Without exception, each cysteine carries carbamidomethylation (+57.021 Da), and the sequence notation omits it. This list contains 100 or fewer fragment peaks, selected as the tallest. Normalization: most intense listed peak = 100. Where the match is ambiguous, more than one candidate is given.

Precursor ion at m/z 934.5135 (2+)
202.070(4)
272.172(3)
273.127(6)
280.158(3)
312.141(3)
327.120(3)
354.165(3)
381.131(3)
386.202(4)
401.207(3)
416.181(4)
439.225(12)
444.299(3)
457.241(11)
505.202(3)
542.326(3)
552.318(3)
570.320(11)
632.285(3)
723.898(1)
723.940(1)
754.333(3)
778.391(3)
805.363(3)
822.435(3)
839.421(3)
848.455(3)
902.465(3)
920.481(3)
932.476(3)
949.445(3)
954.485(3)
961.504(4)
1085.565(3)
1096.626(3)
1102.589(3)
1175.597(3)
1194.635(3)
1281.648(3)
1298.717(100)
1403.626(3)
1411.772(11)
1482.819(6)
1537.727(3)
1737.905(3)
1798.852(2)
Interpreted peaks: b4 (386.20), b5-H2O (439.23), y4 (444.30), b5 (457.24), a6 (542.33), b6-H2O (552.32), b6 (570.32), y11-NH3 (1085.57), y11 (1102.59), y13 (1298.72), y14 (1411.77), y15 (1482.82)
Peptide call: NSAIAIPVQAGSSEVVVAR - 90%
PTMs: none
Formula: C80H138N24O27
Error: -2.1 ppm
Matched intensity: 62%
Source protein: Nectin cell adhesion molecule 3 (LOC109063162, A0A9R0AJK7)
Position in protein: 144-162
Precursor neutral mass: 1867.012 Da

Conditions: Sample: Cyprinus carpio. Conditions of this sample: material: skin mucus; treatment: Ichthyophthirius multifiliis exposure by cohabitation; time: 9 days post-exposure; group: exposed 9 days. The enzyme used for digestion was trypsin. MS instrument: TripleTOF 5600.